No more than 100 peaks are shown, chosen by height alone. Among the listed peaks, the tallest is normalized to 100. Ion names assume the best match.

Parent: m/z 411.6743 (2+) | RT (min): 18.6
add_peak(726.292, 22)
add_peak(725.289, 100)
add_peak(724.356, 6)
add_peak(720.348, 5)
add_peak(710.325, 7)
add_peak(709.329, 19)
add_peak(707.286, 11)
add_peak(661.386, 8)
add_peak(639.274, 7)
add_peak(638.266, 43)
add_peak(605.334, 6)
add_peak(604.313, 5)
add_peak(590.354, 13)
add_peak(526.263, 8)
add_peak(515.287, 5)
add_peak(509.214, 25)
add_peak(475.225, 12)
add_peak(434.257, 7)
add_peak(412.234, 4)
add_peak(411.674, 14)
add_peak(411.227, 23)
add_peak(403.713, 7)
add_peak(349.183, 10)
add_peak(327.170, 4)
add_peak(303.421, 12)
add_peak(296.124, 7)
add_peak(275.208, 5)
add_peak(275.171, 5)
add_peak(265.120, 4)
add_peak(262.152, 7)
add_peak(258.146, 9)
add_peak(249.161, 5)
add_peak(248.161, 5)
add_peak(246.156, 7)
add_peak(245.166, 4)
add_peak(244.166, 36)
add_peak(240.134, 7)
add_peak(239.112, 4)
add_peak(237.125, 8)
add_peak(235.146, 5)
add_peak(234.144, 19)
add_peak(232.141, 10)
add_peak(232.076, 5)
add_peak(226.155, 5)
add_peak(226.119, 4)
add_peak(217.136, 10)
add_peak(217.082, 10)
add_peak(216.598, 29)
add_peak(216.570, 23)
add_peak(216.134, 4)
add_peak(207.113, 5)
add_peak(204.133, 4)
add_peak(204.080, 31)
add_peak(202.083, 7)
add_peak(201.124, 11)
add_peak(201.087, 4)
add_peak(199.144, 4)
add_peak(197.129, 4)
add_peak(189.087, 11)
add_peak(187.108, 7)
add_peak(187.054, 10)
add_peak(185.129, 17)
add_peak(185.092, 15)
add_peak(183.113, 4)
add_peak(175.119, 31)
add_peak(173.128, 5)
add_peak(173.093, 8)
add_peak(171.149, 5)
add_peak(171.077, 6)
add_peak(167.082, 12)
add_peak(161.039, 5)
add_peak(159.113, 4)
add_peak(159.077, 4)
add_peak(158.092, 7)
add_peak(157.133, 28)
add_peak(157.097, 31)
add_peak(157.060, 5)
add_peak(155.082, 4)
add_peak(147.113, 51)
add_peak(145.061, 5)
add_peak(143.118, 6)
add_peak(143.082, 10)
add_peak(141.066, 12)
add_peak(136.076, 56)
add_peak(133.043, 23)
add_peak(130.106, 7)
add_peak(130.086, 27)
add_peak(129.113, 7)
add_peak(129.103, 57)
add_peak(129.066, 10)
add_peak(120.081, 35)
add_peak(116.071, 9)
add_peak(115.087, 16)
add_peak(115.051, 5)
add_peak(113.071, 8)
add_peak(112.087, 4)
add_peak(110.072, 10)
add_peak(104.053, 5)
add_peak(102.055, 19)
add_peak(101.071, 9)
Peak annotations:
* 175.119 = y1
* 262.152 = y2
* 349.183 = y3
* 509.214 = y4
* 725.289 = y6
* 185.092 = b2
* 158.092 = y1-NH3
* 707.286 = y6-H2O
* 167.082 = b2-H2O
* 296.124 = b3-H2O
* 157.097 = a2
* 411.674 = precursor++
* 102.055 = Imm-E
* 112.087 = Imm-R-NH3
* 129.113 = Imm-R
* 133.043 = Imm-C(cam)
* 726.292 = y6 13C
Rank 1: PSEC[Carbamidomethyl]SSR
Certainty: 99%
Other possibilities: none found
Modifications: carbamidomethylation on C4 | Molecular formula: C30H51N11O14S | Calculated mass: 821.3338 Da | Mass error: +0.3 ppm | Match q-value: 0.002 | Source protein: Peptidoglycan recognition protein 1 (Pglyrp1, O88593) | Location: 30-36 | Stretches of unproven order: none

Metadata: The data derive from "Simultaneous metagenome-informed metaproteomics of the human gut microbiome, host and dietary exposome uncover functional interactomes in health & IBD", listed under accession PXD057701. Species listed for the study: Homo sapiens and Mus musculus. Metagenome-informed metaproteomics of stool and mucosa was used to profile host, dietary and microbial proteins together in mice and humans under colonization, diet changes, antibiotic perturbation and inflammation. These runs are mouse stool samples taken at different days of an antibiotic (ampicillin) perturbation. Proteolytic enzyme: trypsin. Fragmentation mode: HCD.